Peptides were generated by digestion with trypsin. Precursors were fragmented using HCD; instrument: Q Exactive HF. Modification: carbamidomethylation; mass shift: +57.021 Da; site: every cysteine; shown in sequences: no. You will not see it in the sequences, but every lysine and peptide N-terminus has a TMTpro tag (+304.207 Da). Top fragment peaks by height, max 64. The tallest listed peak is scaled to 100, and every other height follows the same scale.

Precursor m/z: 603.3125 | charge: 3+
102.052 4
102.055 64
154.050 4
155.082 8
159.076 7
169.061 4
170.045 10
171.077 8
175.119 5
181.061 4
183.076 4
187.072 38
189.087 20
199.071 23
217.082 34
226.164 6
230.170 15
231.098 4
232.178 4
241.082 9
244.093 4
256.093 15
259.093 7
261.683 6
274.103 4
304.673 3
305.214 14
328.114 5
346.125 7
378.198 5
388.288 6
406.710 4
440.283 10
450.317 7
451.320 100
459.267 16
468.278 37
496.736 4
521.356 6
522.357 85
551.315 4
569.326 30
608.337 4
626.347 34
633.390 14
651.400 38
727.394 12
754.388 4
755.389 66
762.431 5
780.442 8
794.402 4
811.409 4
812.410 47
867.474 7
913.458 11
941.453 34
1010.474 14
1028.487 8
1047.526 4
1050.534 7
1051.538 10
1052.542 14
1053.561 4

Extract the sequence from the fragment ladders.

At charge 3+, a precursor m/z of 603.3125 gives a neutral mass of 1806.916 Da.

y ladder (C-terminus first), start = water + proton (19.018):
y1 451.320: +432.302 = K(+304.21)
y2 522.357: +71.037 = A
y3 651.400: +129.043 = E
y4 780.442: +129.042 = E
y5 867.474: +87.032 = S
Beyond the last y ion, up to the whole peptide (MH+): 940.45 = an open gap

Stepping through the b ions from the N-terminus, beginning from a proton (1.007):
b1 468.278: +467.271 = Y with the terminal +304.21
b2 569.326: +101.048 = T
b3 626.347: +57.021 = G
b4 755.389: +129.042 = E
b5 812.410: +57.021 = G
b6 941.453: +129.043 = E
b7 1028.487: +87.034 = S

The matched sequence, YTGEGESEEAK, has a theoretical mass of 1806.913 Da.

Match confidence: very high, 99%
Assignments:
102.055 → imm(E)
159.076 → int TG
169.061 → int GE-H2O
187.072 → int GE
189.087 → int ES-CO
199.071 → int ES-H2O
217.082 → int ES
226.164 → y1++
231.098 → int EE-CO
241.082 → int EE-H2O
244.093 → int GEG
256.093 → int GES-H2O
259.093 → int EE
261.683 → y2++
274.103 → int GES
305.214 → intact tag
328.114 → int ESE-H2O
346.125 → int ESE
440.283 → a1+
451.320 → y1+
468.278 → b1+
522.357 → y2+
551.315 → b2-H2O+
569.326 → b2+
608.337 → b3-H2O+
626.347 → b3+
633.390 → y3-H2O+
651.400 → y3+
727.394 → a4+
755.389 → b4+
762.431 → y4-H2O+
780.442 → y4+
794.402 → b5-H2O+
812.410 → b5+
867.474 → y5+
913.458 → a6+
941.453 → b6+
1010.474 → b7-H2O+
1028.487 → b7+